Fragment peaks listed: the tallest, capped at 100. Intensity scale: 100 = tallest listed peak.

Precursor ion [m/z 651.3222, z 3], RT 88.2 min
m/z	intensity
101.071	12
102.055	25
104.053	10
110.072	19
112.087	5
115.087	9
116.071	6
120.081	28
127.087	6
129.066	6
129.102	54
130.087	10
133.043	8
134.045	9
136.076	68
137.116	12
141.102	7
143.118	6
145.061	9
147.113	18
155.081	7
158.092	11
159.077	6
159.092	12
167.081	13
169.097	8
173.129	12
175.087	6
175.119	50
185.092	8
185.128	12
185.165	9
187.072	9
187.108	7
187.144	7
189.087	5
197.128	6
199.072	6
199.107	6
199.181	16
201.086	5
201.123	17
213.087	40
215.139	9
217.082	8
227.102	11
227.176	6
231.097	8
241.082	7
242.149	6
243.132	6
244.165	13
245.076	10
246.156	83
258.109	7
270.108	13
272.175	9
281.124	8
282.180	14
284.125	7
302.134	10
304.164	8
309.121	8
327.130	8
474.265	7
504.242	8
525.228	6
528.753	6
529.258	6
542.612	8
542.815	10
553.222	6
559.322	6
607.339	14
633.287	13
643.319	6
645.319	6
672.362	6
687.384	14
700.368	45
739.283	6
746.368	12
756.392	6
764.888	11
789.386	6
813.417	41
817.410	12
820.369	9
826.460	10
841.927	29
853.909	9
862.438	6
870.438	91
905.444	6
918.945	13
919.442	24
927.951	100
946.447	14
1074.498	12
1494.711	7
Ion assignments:
  175.119 y1 +R
  246.156 y2 +A
  559.322 y5 +LAE
  687.384 y7 +GA
  542.815 y10^2 +QIR
  607.339 y11^2 +E
  700.368 y13^2 +GE
  764.888 y14^2 +E
  813.417 y15^2 +P
  841.927 y16^2 +G
  870.438 y17^2 +G
  927.951 y18^2 +N[Deamidated]
  213.087 b2 +PN[Deamidated]
  270.108 b3 +G
  327.130 b4 +G
  553.222 b6 +PE
  739.283 b8 +GE
  633.287 b12^2
  789.386 b16^2
  853.909 b17^2 +E
  158.092 y1-17
  826.460 y8-17
  918.945 y18-18^2
  919.442 y18-17^2
  309.121 b4-18
  185.092 a2
  525.228 a6
  645.319 precursor-18^3
  127.087 int(GP-28)
  129.066 int(GA)
  155.081 int(GP)
  159.077 int(EG-28)
  185.128 int(AL)
  187.072 int(EG)
  199.107 int(PE-28)
  201.086 int(AE)
  227.102 int(PE)
  242.149 int(QI)
  258.109 int(EQ)
  284.125 int(GPE)
  101.071 immonium Q
  102.055 immonium E
  112.087 immonium R-17
Candidate sequences:
  PN[Deamidated]GGPEGEEQIRGALAEAR (prob. 0.99)
Precursor mass error: +2.7 ppm
Bond coverage: 13 of 18
Protein match: Vinculin (VCL, P18206)
Protein positions: 398-416
Protein's organism: Homo sapiens
Residues the ladder does not order: G7-E8, Q10-R12, G13-A14, L15-A16

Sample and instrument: The sample was taken from Homo sapiens. Conditions of this sample: material: breast tumour tissue (FFPE) spiked with super-SILAC mix. MS/MS fragmentation: HCD.